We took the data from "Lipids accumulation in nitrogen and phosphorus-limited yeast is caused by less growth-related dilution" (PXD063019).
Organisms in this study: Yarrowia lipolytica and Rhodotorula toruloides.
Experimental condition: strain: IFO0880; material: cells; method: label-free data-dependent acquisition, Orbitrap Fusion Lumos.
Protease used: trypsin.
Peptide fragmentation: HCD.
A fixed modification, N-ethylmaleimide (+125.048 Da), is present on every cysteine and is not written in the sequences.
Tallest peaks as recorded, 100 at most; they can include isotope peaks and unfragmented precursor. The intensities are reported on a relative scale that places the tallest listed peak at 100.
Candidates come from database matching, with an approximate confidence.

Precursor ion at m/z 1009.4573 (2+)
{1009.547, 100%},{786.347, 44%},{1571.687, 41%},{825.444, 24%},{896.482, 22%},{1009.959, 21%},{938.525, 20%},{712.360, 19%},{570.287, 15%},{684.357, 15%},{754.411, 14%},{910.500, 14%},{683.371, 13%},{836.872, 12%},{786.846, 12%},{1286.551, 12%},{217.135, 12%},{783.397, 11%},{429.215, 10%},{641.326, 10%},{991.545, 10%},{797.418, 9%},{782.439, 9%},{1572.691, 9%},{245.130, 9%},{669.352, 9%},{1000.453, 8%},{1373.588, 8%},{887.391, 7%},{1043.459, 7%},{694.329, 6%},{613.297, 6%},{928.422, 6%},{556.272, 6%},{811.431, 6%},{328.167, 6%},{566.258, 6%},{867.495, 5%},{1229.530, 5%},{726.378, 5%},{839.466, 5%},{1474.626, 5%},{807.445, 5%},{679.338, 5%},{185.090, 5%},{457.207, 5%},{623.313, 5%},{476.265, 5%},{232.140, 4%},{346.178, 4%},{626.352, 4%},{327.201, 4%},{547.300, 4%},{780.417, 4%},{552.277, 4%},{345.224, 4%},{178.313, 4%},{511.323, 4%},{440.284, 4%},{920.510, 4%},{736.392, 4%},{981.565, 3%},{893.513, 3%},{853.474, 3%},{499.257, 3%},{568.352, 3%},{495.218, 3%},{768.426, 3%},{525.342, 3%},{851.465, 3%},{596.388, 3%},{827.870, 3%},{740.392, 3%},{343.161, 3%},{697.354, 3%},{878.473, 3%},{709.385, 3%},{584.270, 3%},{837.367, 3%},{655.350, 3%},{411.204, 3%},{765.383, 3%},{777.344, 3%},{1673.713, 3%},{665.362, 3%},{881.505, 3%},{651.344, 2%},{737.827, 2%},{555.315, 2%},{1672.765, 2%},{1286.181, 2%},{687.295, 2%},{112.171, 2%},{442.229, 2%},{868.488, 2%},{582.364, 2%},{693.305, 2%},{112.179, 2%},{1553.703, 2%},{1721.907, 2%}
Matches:
1. MLTTPTSGWDEDHAMLGR (99%)
Mods: none | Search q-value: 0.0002 | Measured neutral mass: 2016.900 Da | Stretches of unproven order: M1-L2, E11-D12, G17-R18
Identified fragments: a(2) at 217.135 | y(2) at 232.140 | b(2) at 245.130 | b(3)-H2O at 328.167 | int PTSG at 343.161 | y(3) at 345.224 | b(3) at 346.178 | b(4)-H2O at 429.215 | y(4) at 476.265 | y(5) at 547.300 | y(6) at 684.357 | y(12)²⁺ at 687.295 | y(13)²⁺ at 737.827 | y(14)-H2O²⁺ at 777.344 | y(14)²⁺ at 786.347 | y(14)²⁺ 13C at 786.846 | y(15)-H2O²⁺ at 827.870 | y(15)²⁺ at 836.872 | y(15)²⁺ 13C at 837.367 | y(16)²⁺ at 887.391 | y(8) at 928.422 | precursor-H2O²⁺ at 1000.453 | y(9) at 1043.459 | y(10) at 1229.530 | y(11) at 1286.551 | y(12) at 1373.588 | y(13) at 1474.626 | y(14) at 1571.687 | y(14) 13C at 1572.691